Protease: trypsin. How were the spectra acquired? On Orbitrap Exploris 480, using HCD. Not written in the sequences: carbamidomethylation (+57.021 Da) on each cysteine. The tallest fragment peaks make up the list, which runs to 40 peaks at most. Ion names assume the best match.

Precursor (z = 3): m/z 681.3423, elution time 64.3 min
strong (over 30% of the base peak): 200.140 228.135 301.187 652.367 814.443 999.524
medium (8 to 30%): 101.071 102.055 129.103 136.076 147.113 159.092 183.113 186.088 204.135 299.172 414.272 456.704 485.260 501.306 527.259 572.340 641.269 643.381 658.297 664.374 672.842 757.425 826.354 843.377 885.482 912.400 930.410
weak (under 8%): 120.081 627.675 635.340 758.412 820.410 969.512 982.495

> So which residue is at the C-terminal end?
That is lysine (K).

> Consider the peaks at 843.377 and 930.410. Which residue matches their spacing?
Difference 87.033, in line with serine (S) (residue mass 87.032).

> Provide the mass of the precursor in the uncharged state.
Multiplying (m/z − 1.00728) by 3 gives a neutral mass of 2041.005 Da.

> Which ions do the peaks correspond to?
147.113 y1 +K
204.135 y2 +G
301.187 y3 +P
414.272 y4 +L
501.306 y5 +S
572.340 y6 +A
643.381 y7 +A
757.425 y8 +N
814.443 y9 +G
885.482 y10 +A
999.524 y11 +N
228.135 b2 +NL
299.172 b3 +A
527.259 b5 +NN
658.297 b6 +M
843.377 b8 +GQ
930.410 b9 +S
129.103 y1-H2O
982.495 y11-NH3
641.269 b6-NH3
826.354 b8-NH3
912.400 b9-H2O
200.140 a2
186.088 internal AN
101.071 immonium Q

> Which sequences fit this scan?
NLANNMGQSLNAGNAASLPGK - firm, 99%

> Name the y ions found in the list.
y1, y2, y3, y4, y5, y6, y7, y8, y9, y10 and y11.

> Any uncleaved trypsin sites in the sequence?
The peptide contains none.